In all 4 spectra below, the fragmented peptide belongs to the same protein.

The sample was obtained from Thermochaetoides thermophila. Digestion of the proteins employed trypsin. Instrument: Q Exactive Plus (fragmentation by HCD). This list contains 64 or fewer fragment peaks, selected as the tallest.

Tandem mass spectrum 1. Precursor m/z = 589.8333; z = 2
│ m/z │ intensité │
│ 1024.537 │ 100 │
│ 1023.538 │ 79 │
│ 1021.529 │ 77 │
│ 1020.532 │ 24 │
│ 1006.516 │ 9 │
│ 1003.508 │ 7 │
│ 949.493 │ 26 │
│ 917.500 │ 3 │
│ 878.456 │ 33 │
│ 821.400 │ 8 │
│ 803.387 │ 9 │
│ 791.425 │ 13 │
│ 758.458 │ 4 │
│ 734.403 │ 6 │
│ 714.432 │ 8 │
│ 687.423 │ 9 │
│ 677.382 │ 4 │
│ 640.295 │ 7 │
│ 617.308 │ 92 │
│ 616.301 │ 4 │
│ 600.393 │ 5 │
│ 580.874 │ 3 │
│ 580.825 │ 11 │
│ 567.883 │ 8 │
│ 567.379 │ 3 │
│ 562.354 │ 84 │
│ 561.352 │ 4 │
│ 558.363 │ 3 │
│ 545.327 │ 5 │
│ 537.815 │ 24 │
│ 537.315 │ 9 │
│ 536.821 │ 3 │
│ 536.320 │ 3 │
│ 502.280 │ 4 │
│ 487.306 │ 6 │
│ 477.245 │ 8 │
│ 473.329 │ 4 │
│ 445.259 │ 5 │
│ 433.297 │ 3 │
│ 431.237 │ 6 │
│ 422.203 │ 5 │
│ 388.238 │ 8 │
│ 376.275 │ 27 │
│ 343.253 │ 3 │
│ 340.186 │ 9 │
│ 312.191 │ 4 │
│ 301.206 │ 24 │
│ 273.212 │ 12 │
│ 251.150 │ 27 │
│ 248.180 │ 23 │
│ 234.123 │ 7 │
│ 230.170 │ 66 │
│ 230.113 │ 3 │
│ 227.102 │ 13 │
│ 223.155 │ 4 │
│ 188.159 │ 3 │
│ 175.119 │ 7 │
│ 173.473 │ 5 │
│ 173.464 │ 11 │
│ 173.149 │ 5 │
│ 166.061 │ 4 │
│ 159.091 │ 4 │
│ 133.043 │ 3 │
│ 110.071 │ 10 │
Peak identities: y1 (376.28), y2 (562.35), y3 (677.38), y4 (734.40), y5 (791.43), y6 (878.46), b1 (301.21), b2 (388.24), b3 (445.26), b4 (502.28), b5 (617.31), b6 (803.39), y2-NH3 (545.33), a1 (273.21), precursor-H2O^2+ (580.83), Imm-W (159.09), cleaved tag (230.17)
Peptide: [TMT6plex]-ASGGDWK[TMT6plex]
Posterior probability: 99%

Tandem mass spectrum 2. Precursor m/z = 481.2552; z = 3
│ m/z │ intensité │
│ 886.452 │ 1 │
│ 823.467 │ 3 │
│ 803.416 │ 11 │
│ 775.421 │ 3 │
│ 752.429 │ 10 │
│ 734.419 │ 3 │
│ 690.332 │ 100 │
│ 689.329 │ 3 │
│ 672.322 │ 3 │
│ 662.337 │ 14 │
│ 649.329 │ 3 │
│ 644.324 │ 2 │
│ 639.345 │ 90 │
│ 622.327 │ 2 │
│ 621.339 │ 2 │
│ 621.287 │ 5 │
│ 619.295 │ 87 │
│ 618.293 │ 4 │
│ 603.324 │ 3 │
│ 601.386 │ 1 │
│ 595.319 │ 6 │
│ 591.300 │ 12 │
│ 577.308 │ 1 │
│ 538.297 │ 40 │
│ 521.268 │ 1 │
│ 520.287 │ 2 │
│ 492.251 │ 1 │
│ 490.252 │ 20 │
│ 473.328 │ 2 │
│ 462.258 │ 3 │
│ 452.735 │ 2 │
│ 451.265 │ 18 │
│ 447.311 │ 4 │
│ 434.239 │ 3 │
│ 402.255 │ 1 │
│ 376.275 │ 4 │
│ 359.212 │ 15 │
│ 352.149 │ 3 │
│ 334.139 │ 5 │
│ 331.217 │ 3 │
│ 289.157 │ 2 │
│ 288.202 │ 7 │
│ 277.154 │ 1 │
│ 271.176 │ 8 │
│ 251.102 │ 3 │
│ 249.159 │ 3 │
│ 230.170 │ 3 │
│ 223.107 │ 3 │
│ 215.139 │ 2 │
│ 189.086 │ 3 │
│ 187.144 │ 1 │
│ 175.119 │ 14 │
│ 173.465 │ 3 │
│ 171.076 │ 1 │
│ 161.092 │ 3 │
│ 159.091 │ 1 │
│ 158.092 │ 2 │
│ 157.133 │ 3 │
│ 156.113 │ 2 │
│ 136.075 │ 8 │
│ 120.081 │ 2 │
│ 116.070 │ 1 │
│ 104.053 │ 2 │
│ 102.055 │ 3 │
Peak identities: y1 (175.12), y2 (288.20), y3 (451.27), y4 (538.30), y5 (639.35), y6 (752.43), y7 (823.47), b1 (359.21), b2 (490.25), b3 (619.30), b4 (690.33), b5 (803.42), y1-NH3 (158.09), y2-NH3 (271.18), y3-NH3 (434.24), y4-H2O (520.29), y4-NH3 (521.27), y5-H2O (621.34), y6-H2O (734.42), b4-H2O (672.32), b6-H2O (886.45), a1 (331.22), a2 (462.26), a3 (591.30), a4 (662.34), a5 (775.42), internal TS-CO (161.09), internal TS-H2O (171.08), internal IT-CO (187.14), internal TS (189.09), internal IT (215.14), internal SY-CO (223.11), internal YI-CO (249.16), internal SY (251.10), internal YI (277.15), internal TSY-H2O (334.14), internal TSY (352.15), Imm-E (102.06), Imm-M (104.05), Imm-Y (136.08), cleaved tag (230.17)
Peptide: [TMT6plex]-EMEAITSYIR
Posterior probability: 99%

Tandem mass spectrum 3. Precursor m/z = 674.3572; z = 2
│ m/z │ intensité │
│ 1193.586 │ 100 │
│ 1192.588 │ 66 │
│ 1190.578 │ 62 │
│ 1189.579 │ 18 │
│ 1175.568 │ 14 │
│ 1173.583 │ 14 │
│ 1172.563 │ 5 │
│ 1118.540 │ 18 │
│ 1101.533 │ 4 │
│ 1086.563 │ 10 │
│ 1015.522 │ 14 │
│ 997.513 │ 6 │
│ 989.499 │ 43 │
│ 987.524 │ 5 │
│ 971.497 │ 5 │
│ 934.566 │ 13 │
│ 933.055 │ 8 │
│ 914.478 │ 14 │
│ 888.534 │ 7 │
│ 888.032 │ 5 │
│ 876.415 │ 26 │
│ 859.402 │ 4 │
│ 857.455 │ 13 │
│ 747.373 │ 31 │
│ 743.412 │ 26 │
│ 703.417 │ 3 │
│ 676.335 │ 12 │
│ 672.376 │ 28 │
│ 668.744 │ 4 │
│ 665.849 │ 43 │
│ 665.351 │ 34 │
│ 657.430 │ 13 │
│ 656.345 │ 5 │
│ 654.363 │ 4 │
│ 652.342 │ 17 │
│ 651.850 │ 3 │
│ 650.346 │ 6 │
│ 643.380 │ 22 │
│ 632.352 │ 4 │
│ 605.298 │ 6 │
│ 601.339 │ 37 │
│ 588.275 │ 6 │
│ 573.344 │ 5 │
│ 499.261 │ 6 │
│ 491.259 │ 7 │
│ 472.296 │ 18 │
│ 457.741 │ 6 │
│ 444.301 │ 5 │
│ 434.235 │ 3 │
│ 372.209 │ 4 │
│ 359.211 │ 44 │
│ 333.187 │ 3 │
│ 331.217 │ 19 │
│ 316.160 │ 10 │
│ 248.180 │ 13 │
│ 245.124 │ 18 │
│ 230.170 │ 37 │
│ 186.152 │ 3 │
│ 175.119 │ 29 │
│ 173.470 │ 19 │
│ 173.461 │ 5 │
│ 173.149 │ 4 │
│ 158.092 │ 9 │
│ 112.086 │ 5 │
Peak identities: y1 (175.12), y3 (333.19), y4 (434.24), y5 (491.26), y6 (605.30), y7 (676.34), y8 (747.37), y9 (876.42), y10 (989.50), b1 (359.21), b2 (472.30), b3 (601.34), b4 (672.38), b5 (743.41), b6 (857.46), b7 (914.48), b8 (1015.52), b9 (1086.56), b10 (1173.58), y1-NH3 (158.09), y2-NH3 (245.12), y3-NH3 (316.16), y6-NH3 (588.28), y10-H2O (971.50), b4-H2O (654.36), b8-H2O (997.51), a1 (331.22), a2 (444.30), a3 (573.34), a8 (987.52), precursor-H2O^2+ (665.35), Imm-R-NH3 (112.09), cleaved tag (230.17), precursor-H2O^2+ M+1 (665.85)
Peptide: [TMT6plex]-ELEAANGTASR
Posterior probability: 99%

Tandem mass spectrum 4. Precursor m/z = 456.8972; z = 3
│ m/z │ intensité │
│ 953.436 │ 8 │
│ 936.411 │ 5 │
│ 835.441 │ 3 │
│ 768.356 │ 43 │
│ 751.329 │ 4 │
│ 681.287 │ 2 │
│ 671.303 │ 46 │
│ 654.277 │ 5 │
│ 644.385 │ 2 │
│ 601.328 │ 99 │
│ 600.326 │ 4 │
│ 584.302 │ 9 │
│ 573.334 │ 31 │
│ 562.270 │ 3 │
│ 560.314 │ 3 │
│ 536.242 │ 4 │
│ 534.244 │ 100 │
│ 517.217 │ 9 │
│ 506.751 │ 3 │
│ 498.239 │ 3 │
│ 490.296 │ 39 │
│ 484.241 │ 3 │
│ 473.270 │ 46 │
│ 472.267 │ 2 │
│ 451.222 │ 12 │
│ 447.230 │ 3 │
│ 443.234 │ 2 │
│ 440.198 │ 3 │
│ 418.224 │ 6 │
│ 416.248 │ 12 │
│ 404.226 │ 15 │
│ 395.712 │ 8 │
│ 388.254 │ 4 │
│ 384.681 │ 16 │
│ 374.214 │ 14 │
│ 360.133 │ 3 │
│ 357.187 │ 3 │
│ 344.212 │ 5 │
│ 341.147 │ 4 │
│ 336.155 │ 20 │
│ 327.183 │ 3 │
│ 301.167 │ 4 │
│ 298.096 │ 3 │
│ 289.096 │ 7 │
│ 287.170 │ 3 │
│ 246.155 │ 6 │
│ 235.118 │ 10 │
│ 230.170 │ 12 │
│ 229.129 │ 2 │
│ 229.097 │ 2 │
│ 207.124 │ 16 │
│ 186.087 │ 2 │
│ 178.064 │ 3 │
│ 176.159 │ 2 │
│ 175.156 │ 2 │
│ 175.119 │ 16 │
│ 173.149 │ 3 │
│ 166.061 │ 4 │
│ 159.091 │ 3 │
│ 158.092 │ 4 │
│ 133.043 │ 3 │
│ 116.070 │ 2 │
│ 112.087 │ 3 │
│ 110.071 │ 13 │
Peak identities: y1 (175.12), y2 (246.16), y3 (374.21), y4 (534.24), y5 (671.30), y5^2+ (336.16), y6 (768.36), y6^2+ (384.68), y8 (953.44), b1 (416.25), b2 (473.27), b3 (601.33), b5 (835.44), b5^2+ (418.22), b6^2+ (498.24), b7^2+ (562.27), y1-NH3 (158.09), y2-NH3 (229.13), y3-NH3 (357.19), y4-NH3 (517.22), y5-NH3 (654.28), y6-NH3 (751.33), y7-NH3^2+ (440.20), y8-NH3 (936.41), b3-NH3 (584.30), a1 (388.25), a3 (573.33), precursor-NH3^3+ (451.22), internal GQ (186.09), internal PH-CO (207.12), internal PH (235.12), internal C[Carbamidomethyl]Q (289.10), internal HC[Carbamidomethyl] (298.10), internal C[Carbamidomethyl]QA (360.13), Imm-H (110.07), Imm-R-NH3 (112.09), Imm-C(cam) (133.04), Imm-W (159.09), cleaved tag (230.17)
Peptide: [TMT6plex]-WGQPHC[Carbamidomethyl]QAR
Posterior probability: 99%

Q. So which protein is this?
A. Dipeptidyl peptidase 3 (CTHT_0009590, G0S0D1, Chaetomium thermophilum).

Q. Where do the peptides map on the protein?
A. ASGGDWK (72-78), EMEAITSYIR (253-262), WGQPHCQAR (568-576), ELEAANGTASR (706-716).

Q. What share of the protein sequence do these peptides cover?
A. 5% (37 of 717 residues).